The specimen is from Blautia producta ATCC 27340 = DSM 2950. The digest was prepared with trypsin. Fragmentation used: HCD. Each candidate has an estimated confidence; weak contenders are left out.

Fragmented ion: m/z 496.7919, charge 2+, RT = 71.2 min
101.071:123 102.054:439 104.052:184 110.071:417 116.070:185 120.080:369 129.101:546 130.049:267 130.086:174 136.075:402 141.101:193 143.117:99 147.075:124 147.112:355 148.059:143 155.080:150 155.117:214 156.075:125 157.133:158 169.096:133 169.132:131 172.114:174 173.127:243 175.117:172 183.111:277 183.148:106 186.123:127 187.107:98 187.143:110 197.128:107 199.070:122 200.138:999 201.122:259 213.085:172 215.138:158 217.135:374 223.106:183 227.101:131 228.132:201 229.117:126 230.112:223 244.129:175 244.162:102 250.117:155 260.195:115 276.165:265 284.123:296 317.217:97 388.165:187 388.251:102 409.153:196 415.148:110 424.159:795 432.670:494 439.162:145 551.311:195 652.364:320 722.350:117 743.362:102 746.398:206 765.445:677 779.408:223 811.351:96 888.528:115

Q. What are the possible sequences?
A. NILTYAGLK (very high, 99%)

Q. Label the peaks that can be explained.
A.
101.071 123 n/a
102.054 439 n/a
104.052 184 n/a
110.071 417 n/a
116.070 185 n/a
120.080 369 n/a
129.101 546 y1-18
130.049 267 n/a
130.086 174 y1-17
136.075 402 immonium Y
141.101 193 n/a
143.117 99 n/a
147.075 124 n/a
147.112 355 y1
148.059 143 n/a
155.080 150 n/a
155.117 214 n/a
156.075 125 n/a
157.133 158 n/a
169.096 133 n/a
169.132 131 n/a
172.114 174 n/a
173.127 243 n/a
175.117 172 n/a
183.111 277 n/a
183.148 106 n/a
186.123 127 n/a
187.107 98 n/a
187.143 110 n/a
197.128 107 n/a
199.070 122 n/a
200.138 999 a2
201.122 259 n/a
213.085 172 n/a
215.138 158 n/a
217.135 374 n/a
223.106 183 n/a
227.101 131 n/a
228.132 201 b2
229.117 126 n/a
230.112 223 n/a
244.129 175 n/a
244.162 102 n/a
250.117 155 n/a
260.195 115 y2
276.165 265 y5^2+
284.123 296 n/a
317.217 97 y3
388.165 187 n/a
388.251 102 y4
409.153 196 n/a
415.148 110 n/a
424.159 795 n/a
432.670 494 n/a
439.162 145 n/a
551.311 195 y5
652.364 320 y6
722.350 117 n/a
743.362 102 n/a
746.398 206 n/a
765.445 677 y7
779.408 223 n/a
811.351 96 n/a
888.528 115 n/a

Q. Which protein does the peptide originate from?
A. Transcription elongation factor GreA (greA_1, A0ABZ0U6V8), residues 6 to 14.

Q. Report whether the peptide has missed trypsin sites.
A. No site was missed.

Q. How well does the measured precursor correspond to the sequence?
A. Against the calculated m/z of 496.7924, the error is -1.0 ppm.

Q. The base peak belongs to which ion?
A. The identity of the m/z 200.138 peak is a2: the first 2 residues (NI), charge 1+, minus CO.